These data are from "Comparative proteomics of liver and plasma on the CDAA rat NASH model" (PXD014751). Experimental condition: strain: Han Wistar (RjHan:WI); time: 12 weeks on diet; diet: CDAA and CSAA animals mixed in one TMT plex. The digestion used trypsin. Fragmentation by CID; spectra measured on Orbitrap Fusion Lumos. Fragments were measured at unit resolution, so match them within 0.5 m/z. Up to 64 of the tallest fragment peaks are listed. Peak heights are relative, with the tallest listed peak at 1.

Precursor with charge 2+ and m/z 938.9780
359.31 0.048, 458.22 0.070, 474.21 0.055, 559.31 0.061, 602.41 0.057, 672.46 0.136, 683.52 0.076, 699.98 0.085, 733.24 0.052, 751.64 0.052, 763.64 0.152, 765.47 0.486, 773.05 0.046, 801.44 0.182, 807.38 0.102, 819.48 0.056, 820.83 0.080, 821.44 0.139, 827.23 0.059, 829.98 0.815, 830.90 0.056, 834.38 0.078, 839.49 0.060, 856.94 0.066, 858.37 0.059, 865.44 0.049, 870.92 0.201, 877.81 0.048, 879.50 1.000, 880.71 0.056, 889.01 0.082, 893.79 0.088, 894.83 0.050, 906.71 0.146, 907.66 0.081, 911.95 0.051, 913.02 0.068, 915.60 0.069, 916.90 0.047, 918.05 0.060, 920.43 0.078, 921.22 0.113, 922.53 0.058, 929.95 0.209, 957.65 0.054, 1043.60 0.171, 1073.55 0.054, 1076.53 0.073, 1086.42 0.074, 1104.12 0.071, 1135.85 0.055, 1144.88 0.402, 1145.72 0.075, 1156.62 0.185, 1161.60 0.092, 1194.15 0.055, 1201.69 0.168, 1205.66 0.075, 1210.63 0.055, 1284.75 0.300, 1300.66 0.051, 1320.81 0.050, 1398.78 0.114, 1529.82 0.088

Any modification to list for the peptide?
Yes. Reportable: a TMT 6/10/11-plex tag on the N-terminus.

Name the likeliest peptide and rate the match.
[TMT6plex]-EVTLENQLQNMEVT
Confidence in the match: firm

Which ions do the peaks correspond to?
359.31,b1
458.22,b2
559.31,b3
672.46,b4
801.44,b5
834.38,y7
915.60,b6
929.95,p-H2O++
1043.60,b7
1076.53,y9
1156.62,b8
1205.66,y10
1284.75,b9
1300.66,y11-H2O
1398.78,b10
1529.82,b11

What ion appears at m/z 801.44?
Ion b5 is the peak at m/z 801.44: the first 5 residues (EVTLE), charge 1+.

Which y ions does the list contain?
y7, y9 and y10.

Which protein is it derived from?
Serine--tRNA ligase, cytoplasmic (Sars1, Q6P799), residues 497 to 510.

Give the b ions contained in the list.
b1, b2, b3, b4, b5, b6, b7, b8, b9, b10 and b11.